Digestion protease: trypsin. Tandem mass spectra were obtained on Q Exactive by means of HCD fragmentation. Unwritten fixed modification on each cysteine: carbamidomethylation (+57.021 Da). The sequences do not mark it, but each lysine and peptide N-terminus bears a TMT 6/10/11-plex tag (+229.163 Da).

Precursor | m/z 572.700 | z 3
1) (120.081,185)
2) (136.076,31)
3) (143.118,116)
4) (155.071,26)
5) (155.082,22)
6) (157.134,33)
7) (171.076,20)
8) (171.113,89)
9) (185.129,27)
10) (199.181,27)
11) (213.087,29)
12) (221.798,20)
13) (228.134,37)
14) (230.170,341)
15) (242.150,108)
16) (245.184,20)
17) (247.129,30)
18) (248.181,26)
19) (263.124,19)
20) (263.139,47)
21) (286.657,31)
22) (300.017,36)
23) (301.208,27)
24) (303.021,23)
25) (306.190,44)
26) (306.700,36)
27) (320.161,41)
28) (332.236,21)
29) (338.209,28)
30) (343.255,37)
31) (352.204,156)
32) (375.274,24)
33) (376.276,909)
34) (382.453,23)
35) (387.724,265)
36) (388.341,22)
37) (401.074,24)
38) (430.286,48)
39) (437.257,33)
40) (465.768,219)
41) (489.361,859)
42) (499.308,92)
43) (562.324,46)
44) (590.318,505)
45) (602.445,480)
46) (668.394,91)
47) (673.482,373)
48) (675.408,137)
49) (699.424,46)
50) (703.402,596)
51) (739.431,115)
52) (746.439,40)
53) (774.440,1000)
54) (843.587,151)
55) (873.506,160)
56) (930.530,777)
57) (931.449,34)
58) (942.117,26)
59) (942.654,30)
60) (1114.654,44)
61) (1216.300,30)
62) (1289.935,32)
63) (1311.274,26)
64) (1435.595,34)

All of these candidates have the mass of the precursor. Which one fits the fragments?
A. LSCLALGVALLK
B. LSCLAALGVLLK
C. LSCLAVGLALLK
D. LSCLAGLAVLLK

The answer is C. Count of matched b and y ions: 12 for A, 11 for B, 15 for C and 11 for D.

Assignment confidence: 99%
Fragment assignments: b5 (774.440); y1 (376.276); y2 (489.361); b7 (930.530); b4 (703.402); b3 (590.318); y3 (602.445); y4 (673.482); tag ion (230.170); b6 (873.506); y6 (843.587); a4 (675.408); int. AV-CO (143.118); int. GLA (242.150); int. AV (171.113); b2 (430.286); a3 (562.324); b9 (1114.654); a5 (746.439); b1 (343.255); int. AVG (228.134); int. LA-CO (157.134); y7 (942.654); int. LA (185.129); y2 2+ (245.184)